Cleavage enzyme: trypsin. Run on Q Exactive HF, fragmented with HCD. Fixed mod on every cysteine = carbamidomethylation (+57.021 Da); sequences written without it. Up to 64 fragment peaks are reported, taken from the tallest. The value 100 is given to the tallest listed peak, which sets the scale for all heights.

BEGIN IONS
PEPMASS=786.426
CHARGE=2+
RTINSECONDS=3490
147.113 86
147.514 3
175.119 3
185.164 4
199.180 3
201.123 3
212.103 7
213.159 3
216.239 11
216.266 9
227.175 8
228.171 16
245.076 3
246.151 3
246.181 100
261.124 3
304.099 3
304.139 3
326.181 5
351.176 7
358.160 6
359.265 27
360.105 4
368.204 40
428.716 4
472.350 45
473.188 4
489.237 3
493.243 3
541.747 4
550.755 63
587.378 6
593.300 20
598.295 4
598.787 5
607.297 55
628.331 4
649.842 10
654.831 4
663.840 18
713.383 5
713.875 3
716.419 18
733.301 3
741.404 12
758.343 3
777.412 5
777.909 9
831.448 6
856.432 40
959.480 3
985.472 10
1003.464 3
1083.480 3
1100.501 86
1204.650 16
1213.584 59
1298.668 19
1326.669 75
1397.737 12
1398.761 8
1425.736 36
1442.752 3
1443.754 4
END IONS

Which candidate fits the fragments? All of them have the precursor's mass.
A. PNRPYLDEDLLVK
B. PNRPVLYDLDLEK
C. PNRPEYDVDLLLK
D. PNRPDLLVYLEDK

A fits best.

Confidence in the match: firm, 99%
Ions assigned: {"147.11": "y1", "185.16": "int. LV-CO", "199.18": "int. LL-CO", "212.10": "b2", "213.16": "int. LV", "227.18": "int. LL", "228.17": "y2-H2O", "245.08": "int. DE", "246.18": "y2", "261.12": "int. PY", "351.18": "b3-NH3", "358.16": "int. LDE", "359.27": "y3", "360.11": "int. DED", "368.20": "b3", "428.72": "b7²⁺", "472.35": "y4", "473.19": "int. LDED", "489.24": "int. PYLD", "493.24": "b8²⁺", "541.75": "b9-H2O²⁺", "550.76": "b9²⁺", "587.38": "y5", "598.30": "b10-H2O²⁺", "598.79": "b10-NH3²⁺", "607.30": "b10²⁺", "654.83": "b11-H2O²⁺", "663.84": "b11²⁺", "716.42": "y6", "733.30": "int. PYLDED", "741.40": "b6", "777.91": "prec-NH3²⁺", "831.45": "y7", "856.43": "b7", "985.47": "b8", "1083.48": "b9-NH3", "1100.50": "b9", "1204.65": "y10", "1213.58": "b10", "1298.67": "a11", "1326.67": "b11", "1397.74": "a12", "1425.74": "b12"}